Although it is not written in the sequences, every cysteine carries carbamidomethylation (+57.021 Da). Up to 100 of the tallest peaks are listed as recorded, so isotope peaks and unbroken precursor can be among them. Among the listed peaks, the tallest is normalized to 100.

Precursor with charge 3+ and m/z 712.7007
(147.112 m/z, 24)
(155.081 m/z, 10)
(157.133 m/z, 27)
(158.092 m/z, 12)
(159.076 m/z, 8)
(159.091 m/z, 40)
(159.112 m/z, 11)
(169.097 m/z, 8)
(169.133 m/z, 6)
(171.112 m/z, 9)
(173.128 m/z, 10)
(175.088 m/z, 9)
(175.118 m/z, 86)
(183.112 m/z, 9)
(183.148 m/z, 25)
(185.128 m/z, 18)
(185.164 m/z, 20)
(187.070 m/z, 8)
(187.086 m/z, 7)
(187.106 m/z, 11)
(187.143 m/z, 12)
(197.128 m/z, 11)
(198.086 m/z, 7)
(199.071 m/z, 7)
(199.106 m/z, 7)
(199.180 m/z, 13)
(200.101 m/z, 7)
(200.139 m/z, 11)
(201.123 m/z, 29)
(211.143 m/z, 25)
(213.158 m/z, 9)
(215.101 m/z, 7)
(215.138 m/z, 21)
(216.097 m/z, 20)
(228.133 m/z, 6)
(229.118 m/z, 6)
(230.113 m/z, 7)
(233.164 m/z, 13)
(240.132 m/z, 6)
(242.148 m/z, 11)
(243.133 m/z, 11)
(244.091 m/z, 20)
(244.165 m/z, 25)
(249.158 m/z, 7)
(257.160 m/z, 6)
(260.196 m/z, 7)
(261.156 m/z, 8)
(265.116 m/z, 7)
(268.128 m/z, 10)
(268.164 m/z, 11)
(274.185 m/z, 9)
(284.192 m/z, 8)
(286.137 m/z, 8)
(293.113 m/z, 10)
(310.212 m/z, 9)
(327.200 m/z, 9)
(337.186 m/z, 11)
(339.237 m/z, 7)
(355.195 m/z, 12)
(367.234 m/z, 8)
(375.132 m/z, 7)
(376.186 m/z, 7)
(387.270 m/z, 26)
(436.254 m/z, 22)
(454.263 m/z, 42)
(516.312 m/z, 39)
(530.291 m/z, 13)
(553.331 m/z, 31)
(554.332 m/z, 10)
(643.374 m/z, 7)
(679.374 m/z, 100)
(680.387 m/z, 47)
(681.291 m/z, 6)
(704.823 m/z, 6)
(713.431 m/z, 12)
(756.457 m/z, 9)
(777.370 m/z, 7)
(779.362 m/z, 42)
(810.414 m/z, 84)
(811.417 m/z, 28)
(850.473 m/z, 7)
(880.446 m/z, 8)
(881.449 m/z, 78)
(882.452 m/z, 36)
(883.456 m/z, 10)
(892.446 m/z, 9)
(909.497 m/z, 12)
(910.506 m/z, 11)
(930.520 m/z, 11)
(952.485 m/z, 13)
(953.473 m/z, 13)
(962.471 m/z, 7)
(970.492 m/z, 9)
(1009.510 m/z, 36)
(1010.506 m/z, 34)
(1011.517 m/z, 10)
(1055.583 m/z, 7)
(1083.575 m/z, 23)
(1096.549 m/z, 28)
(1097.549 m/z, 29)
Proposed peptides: {"VSGPLVIADGMSGAAMYELVR": "99%"}
Calculated mass: 2135.0755 Da; Precursor error: +2.2 ppm; Species: Phaeodactylum tricornutum; Stretches of unproven order: V1-S2, G3-L5, I7-G10
Explained peaks: 155.081 = int. GP, 157.133 = int. IA-CO, 158.092 = y1-NH3, 159.076 = int. AD-CO, 159.112 = a2, 169.097 = b2-H2O, 175.118 = y1, 183.148 = int. PL-CO, 185.128 = int. IA, 185.164 = int. LV-CO, 187.070 = int. AD, 187.106 = b2, 198.086 = int. SGA-H2O, 200.101 = int. GAA, 211.143 = int. PL, 213.158 = int. LV, 215.138 = int. EL-CO, 216.097 = int. SGA, 243.133 = int. EL, 244.091 = int. ADG, 257.160 = y2-NH3, 265.116 = int. YE-CO, 268.164 = int. GPL, 274.185 = y2, 293.113 = int. YE, 310.212 = int. PLV, 355.195 = int. SGPL, 367.234 = int. GPLV, 375.132 = int. ADGM, 387.270 = y3, 436.254 = b5-H2O, 454.263 = b5, 516.312 = y4, 553.331 = b6, 554.332 = b6 13C, 679.374 = y5, 810.414 = y6, 811.417 = y6 13C, 881.449 = y7, 882.452 = y7 13C, 883.456 = y7 13C2, 909.497 = b10, 910.506 = b10 13C, 952.485 = y8, 1009.510 = y9, 1010.506 = y9 13C, 1011.517 = y9 13C2, 1096.549 = y10, 1097.549 = y10 13C

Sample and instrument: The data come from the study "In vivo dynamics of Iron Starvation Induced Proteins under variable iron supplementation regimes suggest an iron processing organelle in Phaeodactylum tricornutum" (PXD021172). The sample was sourced from Phaeodactylum tricornutum. The sample: material: cells. For digestion, trypsin was used. The mass spectrometer used for acquisition was Q Exactive Plus.